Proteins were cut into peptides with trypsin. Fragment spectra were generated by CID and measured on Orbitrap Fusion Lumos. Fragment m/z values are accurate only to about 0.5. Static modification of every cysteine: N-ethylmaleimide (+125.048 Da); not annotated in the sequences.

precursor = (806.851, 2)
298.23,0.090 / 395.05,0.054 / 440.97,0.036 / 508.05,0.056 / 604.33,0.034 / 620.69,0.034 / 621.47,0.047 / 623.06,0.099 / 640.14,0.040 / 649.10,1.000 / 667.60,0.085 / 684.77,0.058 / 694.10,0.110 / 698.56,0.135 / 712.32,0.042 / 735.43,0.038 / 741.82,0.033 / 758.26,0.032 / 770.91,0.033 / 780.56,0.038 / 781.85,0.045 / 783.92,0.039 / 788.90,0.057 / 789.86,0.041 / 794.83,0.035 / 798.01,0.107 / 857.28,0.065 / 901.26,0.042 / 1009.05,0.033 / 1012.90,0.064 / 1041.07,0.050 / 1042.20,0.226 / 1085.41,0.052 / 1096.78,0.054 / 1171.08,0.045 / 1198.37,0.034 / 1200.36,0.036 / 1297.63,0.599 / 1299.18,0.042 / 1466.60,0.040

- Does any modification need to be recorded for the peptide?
  The answer is no.

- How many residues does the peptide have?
  Residues: 13.

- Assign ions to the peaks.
  - 298.23: b3-H2O
- 508.05: y4
- 623.06: y5
- 649.10: y10²⁺
- 694.10: y6
- 698.56: y11²⁺
- 798.01: precursor-H2O²⁺
- 857.28: y7
- 901.26: b7-H2O
- 1085.41: y8
- 1297.63: y10
- 1466.60: y12-NH3

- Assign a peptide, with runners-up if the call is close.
  ESVPDCYADLGYR (prob. 0.99)

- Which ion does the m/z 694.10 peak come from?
  The annotation at m/z 694.10 is y6, which stands for the last 6 residues (ADLGYR), charge 1+.